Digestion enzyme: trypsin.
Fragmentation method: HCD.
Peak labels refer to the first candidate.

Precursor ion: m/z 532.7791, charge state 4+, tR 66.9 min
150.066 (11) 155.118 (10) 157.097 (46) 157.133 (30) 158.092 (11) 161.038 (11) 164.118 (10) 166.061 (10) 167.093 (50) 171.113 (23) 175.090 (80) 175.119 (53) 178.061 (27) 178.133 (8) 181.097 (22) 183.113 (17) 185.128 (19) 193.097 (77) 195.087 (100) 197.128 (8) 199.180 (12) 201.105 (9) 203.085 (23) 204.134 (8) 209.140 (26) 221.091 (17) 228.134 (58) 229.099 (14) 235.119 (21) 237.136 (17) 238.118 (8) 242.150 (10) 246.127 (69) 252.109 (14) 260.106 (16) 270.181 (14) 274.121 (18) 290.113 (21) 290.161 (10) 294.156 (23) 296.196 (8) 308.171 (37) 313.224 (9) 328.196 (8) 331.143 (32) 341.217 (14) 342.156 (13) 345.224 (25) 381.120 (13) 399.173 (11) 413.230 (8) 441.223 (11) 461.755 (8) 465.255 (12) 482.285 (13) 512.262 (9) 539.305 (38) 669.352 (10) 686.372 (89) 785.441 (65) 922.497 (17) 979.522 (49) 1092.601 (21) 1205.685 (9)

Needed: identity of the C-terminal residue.
Arginine (R).

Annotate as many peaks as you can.
- y1+ +R, 175.119
- y3+ +GI, 345.224
- y4+ +H, 482.285
- y5+ +G, 539.305
- y6+ +F, 686.372
- y7+ +V, 785.441
- y8+ +H, 922.497
- y8++, 461.755
- y8+++, 308.171
- y9+ +G, 979.522
- y10+ +L, 1092.601
- y11+ +L, 1205.685
- b2+ +AM, 203.085
- b3+ +G, 260.106
- y1-NH3+, 158.092
- y3-NH3+, 328.196
- y4-NH3+, 465.255
- y6-NH3+, 669.352
- a2+, 175.090
- internal GVA, 228.134
- internal GHG, 252.109
- internal LGV, 270.181
- internal GHV, 294.156
- internal C(cam)LG, 331.143
- internal LGVA, 341.217
- internal FGH, 342.156
- internal GYC(cam), 381.120
- internal GHVF, 441.223

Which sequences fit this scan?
{"AMGYC(cam)LGVALLGHVFGHGIR": "near certain"}

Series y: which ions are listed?
y1, y3, y4, y5, y6, y7, y8, y9, y10 and y11.

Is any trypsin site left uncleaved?
Zero.

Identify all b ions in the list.
b2 and b3.